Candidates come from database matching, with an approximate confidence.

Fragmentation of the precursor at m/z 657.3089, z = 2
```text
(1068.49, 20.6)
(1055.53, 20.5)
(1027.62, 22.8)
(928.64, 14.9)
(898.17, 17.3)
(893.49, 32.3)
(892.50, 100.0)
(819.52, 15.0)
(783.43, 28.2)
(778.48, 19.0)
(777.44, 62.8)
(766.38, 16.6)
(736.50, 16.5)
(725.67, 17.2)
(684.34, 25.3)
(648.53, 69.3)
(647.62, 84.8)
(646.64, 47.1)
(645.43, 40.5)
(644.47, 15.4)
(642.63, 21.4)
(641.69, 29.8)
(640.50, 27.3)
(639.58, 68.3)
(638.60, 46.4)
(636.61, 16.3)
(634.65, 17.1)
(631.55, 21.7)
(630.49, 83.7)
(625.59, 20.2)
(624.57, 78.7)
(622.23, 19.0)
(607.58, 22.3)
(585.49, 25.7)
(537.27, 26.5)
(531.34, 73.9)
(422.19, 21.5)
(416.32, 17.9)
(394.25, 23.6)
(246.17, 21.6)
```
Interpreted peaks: [(246.17, "y2 +AR"), (416.32, "y4 +AV"), (531.34, "y5 +D"), (630.49, "y6 +V"), (777.44, "y7 +F"), (892.50, "y8 +D"), (1055.53, "y9 +Y"), (585.49, "y10^2+ +N"), (422.19, "b4"), (537.27, "b5 +D"), (684.34, "b6 +F"), (783.43, "b7 +V"), (1068.49, "b10 +DAV"), (766.38, "b7-NH3"), (394.25, "a4"), (631.55, "y6 M+1"), (778.48, "y7 M+1"), (893.49, "y8 M+1")]
Proposed sequence: GSNYDFVDAVAR
Reliability: 0.99
Mods: none | Molecular formula: C57H84N16O20 | Mass error: -1.2 ppm | Bond coverage: 8 of 11 | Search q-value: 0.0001 | Order taken from the database: G1-S2, A9-V10, A11-R12

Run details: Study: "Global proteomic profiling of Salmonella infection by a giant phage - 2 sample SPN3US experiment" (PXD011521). Digestion was done with trypsin. The mass spectrometer was LTQ Orbitrap Velos. Fragments were measured at unit resolution, so match them within 0.5 m/z.